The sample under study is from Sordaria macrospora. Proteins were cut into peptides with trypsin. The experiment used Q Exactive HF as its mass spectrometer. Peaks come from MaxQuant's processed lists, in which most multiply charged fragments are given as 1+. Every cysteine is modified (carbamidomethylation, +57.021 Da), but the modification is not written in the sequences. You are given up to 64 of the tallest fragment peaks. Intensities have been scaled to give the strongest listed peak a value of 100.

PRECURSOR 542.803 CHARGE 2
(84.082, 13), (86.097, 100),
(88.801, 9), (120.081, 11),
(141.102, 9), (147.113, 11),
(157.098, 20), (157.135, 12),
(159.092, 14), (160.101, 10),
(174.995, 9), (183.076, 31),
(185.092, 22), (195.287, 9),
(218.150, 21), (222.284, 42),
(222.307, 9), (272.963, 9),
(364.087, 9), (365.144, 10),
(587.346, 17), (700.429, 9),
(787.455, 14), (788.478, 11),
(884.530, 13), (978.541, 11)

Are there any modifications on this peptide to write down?
Yes, it is modified: acetylation on the N-terminus.

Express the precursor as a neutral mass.
1083.591 Da, the result of (m/z minus 1.00728) times 2.

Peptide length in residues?
Peptide length = 11 residues.

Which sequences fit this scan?
(ac)-SAPSLAQAVAK (prob. 99%)

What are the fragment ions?
84.082: imm K-NH3, 86.097: imm L/I, 147.113: y1+, 157.098: internal-PS-CO, 183.076: b2-H2O+, 185.092: internal-PS, 218.150: y2+, 587.346: y6+, 700.429: y7+, 787.455: y8+, 884.530: y9+

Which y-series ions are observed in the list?
y1, y2, y6, y7, y8 and y9.

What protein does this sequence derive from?
Cytochrome b-c1 complex subunit 7 (SMACR_05539, A0A8S9A0W8), residues 2 to 12.

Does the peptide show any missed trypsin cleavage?
None.

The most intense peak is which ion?
The m/z 86.097 peak is imm L/I, meaning the immonium ion of leucine or isoleucine.